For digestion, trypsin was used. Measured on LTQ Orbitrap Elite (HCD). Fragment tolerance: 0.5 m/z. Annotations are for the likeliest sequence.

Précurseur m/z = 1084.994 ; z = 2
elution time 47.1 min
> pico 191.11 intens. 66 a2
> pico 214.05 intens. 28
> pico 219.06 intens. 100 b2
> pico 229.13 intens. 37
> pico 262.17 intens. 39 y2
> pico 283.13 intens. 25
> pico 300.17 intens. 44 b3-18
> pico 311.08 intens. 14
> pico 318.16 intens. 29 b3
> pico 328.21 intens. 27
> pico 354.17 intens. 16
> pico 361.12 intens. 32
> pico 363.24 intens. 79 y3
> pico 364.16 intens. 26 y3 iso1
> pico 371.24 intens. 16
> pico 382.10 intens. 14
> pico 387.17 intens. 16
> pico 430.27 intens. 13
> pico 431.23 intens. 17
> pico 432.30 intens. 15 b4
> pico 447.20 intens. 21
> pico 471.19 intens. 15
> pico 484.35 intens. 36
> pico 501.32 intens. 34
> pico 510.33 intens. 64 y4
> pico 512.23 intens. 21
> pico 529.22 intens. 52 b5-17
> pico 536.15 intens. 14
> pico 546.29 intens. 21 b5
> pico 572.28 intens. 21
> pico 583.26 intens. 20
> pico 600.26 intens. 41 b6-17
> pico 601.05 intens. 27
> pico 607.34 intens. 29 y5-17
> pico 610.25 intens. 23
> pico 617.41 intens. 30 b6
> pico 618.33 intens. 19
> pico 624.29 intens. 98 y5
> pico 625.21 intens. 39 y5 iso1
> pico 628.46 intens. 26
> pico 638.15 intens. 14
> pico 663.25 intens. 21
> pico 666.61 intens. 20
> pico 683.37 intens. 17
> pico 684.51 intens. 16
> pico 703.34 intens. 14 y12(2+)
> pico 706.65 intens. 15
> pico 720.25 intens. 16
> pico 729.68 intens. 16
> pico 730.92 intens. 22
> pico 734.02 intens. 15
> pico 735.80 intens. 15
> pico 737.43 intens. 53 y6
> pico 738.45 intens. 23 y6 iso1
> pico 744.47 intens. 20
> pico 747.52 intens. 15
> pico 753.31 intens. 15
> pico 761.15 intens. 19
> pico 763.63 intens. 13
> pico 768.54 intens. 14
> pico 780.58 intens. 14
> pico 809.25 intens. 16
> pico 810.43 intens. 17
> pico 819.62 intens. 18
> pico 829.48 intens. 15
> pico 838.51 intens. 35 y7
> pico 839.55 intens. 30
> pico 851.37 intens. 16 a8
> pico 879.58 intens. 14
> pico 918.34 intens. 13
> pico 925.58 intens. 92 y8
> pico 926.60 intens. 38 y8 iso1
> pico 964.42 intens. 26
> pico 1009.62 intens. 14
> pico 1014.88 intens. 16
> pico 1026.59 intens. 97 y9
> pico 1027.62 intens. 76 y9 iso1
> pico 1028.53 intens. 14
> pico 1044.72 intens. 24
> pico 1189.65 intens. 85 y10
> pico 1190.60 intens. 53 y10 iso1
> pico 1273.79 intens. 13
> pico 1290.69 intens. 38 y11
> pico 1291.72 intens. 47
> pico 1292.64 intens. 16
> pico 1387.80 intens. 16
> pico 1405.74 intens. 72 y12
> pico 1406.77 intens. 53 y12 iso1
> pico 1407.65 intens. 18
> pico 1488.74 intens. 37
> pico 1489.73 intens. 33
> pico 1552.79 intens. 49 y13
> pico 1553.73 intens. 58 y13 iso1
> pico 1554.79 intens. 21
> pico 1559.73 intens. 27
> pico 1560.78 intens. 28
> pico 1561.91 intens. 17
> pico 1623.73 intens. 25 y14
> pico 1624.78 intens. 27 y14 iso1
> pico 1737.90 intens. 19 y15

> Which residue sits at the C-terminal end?
Lysine, written K.

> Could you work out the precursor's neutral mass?
Subtract 1.00728 from the m/z and multiply the result by 2: 2167.973 Da.

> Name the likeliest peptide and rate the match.
* AFVNNAM[Oxidation]DTYTSTLNFTDK [very high, 99%]

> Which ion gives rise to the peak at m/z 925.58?
You are looking at y8 at m/z 925.58, which corresponds to the last 8 residues (STLNFTDK), charge 1+.

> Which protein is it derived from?
SLH domain-containing protein (Ccel_3398, B8I1Q1, Ruminiclostridium cellulolyticum), residues 628 to 646.